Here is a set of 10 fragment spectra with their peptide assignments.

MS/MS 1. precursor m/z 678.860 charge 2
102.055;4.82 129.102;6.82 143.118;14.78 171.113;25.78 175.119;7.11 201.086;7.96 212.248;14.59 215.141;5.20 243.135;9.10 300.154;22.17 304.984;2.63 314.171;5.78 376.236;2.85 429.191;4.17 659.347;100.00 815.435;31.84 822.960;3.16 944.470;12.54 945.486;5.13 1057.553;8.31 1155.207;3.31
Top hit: VAELEGVPGASATR
Estimated confidence: highly likely
Other candidates: nothing close
Mods: none | From protein: Ribose import binding protein RbsB (rbsB, P36949)
Identified fragments: 659.35 y7+, 815.44 y9+, 171.11 b2+, 300.15 b3+, 143.12 a2+, 944.47 y10+, 243.14 internal EL, 1057.55 y11+, 201.09 internal AE, 175.12 y1+, 314.17 internal AEL, 215.14 internal EL-CO, 102.06 E immonium

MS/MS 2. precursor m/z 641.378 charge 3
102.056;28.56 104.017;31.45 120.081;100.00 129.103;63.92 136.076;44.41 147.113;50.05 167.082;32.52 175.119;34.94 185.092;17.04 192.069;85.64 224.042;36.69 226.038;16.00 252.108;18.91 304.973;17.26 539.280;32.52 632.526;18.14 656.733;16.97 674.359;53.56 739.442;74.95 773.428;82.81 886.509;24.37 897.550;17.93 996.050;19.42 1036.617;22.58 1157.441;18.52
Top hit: RLLDLGAPSIIVQNEKR
Estimated confidence: highly likely
Other candidates: nothing close
Mods: none | From protein: DNA-directed RNA polymerase subunit beta' (rpoC, P37871)
Identified fragments: 773.43 y6+, 739.44 b7+, 674.36 y5+, 175.12 y1+, 102.06 E immonium, 886.51 y7+, 1036.62 b10+

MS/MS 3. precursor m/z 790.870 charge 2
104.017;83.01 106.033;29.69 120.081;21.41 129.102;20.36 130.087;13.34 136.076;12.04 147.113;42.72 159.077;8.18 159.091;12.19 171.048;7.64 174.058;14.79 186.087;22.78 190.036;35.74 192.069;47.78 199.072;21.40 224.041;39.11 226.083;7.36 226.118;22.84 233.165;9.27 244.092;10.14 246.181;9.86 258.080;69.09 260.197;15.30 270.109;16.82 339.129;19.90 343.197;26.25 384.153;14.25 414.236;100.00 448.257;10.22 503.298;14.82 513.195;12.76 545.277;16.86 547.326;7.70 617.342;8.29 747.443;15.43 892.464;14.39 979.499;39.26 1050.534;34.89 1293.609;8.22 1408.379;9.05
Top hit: ESANEASFQNGWLK
Estimated confidence: almost certain
Other candidates: nothing close
Mods: none | From protein: 2-succinylbenzoate--CoA ligase (menE, P23971)
Identified fragments: 147.11 y1+, 979.50 y8+, 1050.53 y9+, 120.08 F immonium, 199.07 b2-H2O+, 129.10 y1-H2O+, 270.11 b3-H2O+, 260.20 y2+, 503.30 y4+, 892.46 y7+, 384.15 b4-H2O+, 130.09 y1-NH3+, 513.20 b5-H2O+, 159.09 W immonium, 617.34 y5+, 1293.61 y11+

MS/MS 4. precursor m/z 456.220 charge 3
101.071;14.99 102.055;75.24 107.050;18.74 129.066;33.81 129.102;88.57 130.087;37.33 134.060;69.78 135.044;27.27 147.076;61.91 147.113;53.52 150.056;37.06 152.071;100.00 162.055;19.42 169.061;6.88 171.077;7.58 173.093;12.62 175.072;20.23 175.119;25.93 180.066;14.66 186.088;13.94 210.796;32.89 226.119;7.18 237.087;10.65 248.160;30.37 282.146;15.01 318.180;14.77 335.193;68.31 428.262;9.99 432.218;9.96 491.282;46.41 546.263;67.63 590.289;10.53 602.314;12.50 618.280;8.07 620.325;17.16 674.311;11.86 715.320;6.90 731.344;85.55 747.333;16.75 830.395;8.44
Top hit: SSDRTAEEGVSTK
Estimated confidence: almost certain
Other candidates: nothing close
Mods: none | From protein: FMN-dependent NADH:quinone oxidoreductase 1 (azoR1, O35022)
Identified fragments: 129.10 y1-H2O+, 102.06 E immonium, 335.19 y3+, 147.08 a2+, 147.11 y1+, 491.28 y5+, 130.09 y1-NH3+, 248.16 y2+, 175.07 b2+, 620.33 y6+, 747.33 b7+, 602.31 y6-H2O+, 590.29 a6+, 618.28 b6+

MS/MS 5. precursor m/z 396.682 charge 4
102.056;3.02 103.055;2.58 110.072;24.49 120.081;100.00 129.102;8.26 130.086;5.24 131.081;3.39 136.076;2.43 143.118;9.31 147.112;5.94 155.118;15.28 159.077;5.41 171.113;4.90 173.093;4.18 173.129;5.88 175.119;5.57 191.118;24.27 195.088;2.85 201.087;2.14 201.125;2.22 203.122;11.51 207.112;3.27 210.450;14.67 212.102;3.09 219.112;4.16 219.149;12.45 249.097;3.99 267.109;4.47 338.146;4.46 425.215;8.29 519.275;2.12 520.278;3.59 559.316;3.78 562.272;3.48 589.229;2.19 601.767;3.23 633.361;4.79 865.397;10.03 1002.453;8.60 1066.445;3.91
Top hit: AFVAEHGM(ox)YHSYR
Estimated confidence: highly likely
Other candidates: nothing close
Mods: oxidation on M8 | From protein: Ribonucleoside-diphosphate reductase subunit alpha (nrdE, P50620)
Identified fragments: 120.08 F immonium, 110.07 H immonium, 191.12 a2+, 865.40 y7-CH4SO+, 143.12 internal VA-CO, 1002.45 y8-CH4SO+, 425.22 y3+, 175.12 y1+, 171.11 internal VA, 267.11 internal EH, 338.15 internal AEH, 173.09 internal AE-CO, 219.11 b2+, 249.10 internal EH-H2O, 1066.45 y8+, 562.27 y4+, 102.06 E immonium, 195.09 internal HG, 136.08 Y immonium, 201.09 internal AE

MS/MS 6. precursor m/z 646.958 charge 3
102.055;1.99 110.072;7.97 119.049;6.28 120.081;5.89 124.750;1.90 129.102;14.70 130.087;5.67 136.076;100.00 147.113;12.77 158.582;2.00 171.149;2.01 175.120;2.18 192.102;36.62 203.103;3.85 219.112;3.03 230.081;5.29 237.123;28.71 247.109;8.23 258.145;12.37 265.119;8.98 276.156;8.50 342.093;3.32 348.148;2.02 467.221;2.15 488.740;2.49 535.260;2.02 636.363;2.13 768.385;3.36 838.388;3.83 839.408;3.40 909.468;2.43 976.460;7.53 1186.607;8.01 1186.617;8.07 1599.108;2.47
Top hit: YTEDDEPLHATEYVEK
Estimated confidence: highly likely
Other candidates: nothing close
Mods: none | From protein: Diaminopimelate decarboxylase (lysA, P23630)
Identified fragments: 136.08 Y immonium, 237.12 a2+, 129.10 y1-H2O+, 147.11 y1+, 258.15 y2-H2O+, 265.12 b2+, 276.16 y2+, 247.11 b2-H2O+, 1186.61 y10+, 110.07 H immonium, 976.46 y8+, 130.09 y1-NH3+, 839.41 y7+, 768.39 y6+, 488.74 y8++, 102.06 E immonium

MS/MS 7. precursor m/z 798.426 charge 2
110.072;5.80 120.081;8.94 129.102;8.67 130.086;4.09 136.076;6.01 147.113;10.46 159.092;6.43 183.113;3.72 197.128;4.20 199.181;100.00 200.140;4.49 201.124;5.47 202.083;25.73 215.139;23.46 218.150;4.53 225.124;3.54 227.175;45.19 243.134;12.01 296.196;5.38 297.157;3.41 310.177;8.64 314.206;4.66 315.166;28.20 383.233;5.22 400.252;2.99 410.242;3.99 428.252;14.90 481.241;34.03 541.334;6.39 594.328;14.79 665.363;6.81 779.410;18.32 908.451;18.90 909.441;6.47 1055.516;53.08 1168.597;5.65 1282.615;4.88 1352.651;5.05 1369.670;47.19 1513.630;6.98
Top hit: IISNLFENALGNYK
Estimated confidence: almost certain
Other candidates: nothing close
Mods: none | From protein: Flagellar motor switch protein FliM (fliM, P23453)
Identified fragments: 199.18 a2+, 1055.52 y9+, 1369.67 y12+, 227.18 b2+, 481.24 y4+, 315.17 internal ISN, 202.08 internal SN, 908.45 y8+, 779.41 y7+, 428.25 b4+, 594.33 y5+, 147.11 y1+, 120.08 F immonium, 129.10 y1-H2O+, 310.18 y2+, 665.36 y6+, 541.33 b5+, 136.08 Y immonium, 1168.60 y10+, 201.12 internal IS, 296.20 b3-H2O+, 1352.65 y12-NH3+, 314.21 b3+, 130.09 y1-NH3+, 410.24 b4-H2O+, 183.11 internal IS-H2O, 297.16 internal ISN-H2O

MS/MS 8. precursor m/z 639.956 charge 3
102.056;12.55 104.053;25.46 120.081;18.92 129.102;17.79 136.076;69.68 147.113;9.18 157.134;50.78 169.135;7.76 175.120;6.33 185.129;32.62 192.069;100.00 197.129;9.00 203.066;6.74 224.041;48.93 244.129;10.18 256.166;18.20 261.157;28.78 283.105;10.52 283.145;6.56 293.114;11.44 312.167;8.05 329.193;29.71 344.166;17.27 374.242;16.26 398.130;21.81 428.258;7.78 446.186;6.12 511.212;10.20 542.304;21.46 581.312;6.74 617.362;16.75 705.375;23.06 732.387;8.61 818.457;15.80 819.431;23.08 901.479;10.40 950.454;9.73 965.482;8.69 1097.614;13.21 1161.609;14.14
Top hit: EGNDLFYEMSDSGVINK
Estimated confidence: highly likely
Other candidates: nothing close
Mods: none | From protein: ATP synthase subunit beta (atpD, P37809)
Identified fragments: 136.08 Y immonium, 261.16 y2+, 104.05 M immonium, 819.43 y8+, 398.13 b4-H2O+, 120.08 F immonium, 129.10 y1-H2O+, 617.36 y6+, 374.24 y3+, 102.06 a1+, 283.11 b3-H2O+, 511.21 b5-H2O+, 244.13 y2-NH3+, 950.45 y9+, 147.11 y1+, 732.39 y7+

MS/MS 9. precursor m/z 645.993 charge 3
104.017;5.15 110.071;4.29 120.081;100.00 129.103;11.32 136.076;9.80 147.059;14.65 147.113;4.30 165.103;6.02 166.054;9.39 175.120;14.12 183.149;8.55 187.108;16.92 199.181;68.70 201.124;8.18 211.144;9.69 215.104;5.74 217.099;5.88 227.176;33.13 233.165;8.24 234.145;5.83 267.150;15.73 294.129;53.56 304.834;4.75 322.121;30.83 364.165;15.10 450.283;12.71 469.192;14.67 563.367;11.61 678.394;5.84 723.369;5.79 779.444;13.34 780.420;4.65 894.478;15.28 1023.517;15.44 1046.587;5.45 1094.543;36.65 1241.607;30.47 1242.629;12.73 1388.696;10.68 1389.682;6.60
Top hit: LLFC[+71.0371]FFAEDTDIFKR
Estimated confidence: highly likely
Other candidates: nothing close
From protein: DNA methyltransferase A (dnmA, O31504)
Identified fragments: 120.08 F immonium, 199.18 a2+, 294.13 internal FC[+71.0371]-CO, 1094.54 y9+, 227.18 b2+, 322.12 internal FC[+71.0371], 1241.61 y10+, 1023.52 y8+, 894.48 y7+, 469.19 internal FC[+71.0371]F, 175.12 y1+, 779.44 y6+, 450.28 y3+, 563.37 y4+, 1388.70 y11+, 678.39 y5+

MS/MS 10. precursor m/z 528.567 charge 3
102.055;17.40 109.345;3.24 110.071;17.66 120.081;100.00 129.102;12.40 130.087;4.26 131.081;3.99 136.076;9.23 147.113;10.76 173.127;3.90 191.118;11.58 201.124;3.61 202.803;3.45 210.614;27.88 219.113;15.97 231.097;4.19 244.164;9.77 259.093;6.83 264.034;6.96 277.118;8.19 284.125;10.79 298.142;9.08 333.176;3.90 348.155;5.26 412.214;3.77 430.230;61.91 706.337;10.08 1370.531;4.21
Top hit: FAEENESAFEPGEK
Estimated confidence: highly likely
Other candidates: nothing close
Mods: none | From protein: RsbT co-antagonist protein RsbRB (rsbRB, O34860)
Identified fragments: 120.08 F immonium, 430.23 y4+, 102.06 E immonium, 219.11 b2+, 129.10 y1-H2O+, 191.12 a2+, 284.13 internal EPG, 147.11 y1+, 706.34 y6+, 277.12 internal FE, 259.09 internal EE, 348.16 b3+, 130.09 y1-NH3+, 231.10 internal EE-CO, 333.18 y3+, 412.21 y4-H2O+

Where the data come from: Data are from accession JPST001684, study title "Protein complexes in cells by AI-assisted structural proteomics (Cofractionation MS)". Organism(s): Bacillus subtilis subsp. subtilis str. 168. The digestion used trypsin. Run on Q Exactive.